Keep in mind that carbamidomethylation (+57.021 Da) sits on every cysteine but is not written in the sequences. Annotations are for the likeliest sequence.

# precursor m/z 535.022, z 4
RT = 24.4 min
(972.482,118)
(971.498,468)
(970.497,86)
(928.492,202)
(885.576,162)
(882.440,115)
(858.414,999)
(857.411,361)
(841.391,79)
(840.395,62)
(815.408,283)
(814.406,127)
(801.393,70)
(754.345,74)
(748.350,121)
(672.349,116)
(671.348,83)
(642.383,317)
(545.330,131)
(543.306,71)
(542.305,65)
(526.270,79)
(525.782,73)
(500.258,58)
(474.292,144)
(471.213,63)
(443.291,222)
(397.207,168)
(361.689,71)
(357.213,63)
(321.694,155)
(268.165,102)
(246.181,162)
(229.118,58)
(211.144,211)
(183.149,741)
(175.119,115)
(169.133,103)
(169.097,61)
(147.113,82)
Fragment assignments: 147.113 [y1]; 246.181 [y2]; 474.292 [y4]; 545.330 [y5]; 642.383 [y6]; 321.694 [y6++]; 471.213 [b4]; 754.345 [b6]; 882.440 [b7]; 748.350 [b13++]; 357.213 [y3-H2O]; 268.165 [int(PAV)]; 397.207 [int(PAVE)]
Top candidate: CPGRPWKPVN[+0.9840]GMNPAVEVK 0.75; alternatively CPGRPWKPVNGMN[+0.9840]PAVEVK 0.10
Positional isomers that this scan does not fully resolve.
Neutral mass: 2136.059 Da

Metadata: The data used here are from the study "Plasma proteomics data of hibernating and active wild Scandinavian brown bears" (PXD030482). Sample origin: Ursus arctos arctos. Sample conditions: material: blood plasma (EDTA); extract: 50K MWCO filter permeate. Digestion protease: trypsin. MS2 spectra: HCD, acquired on Q Exactive HF.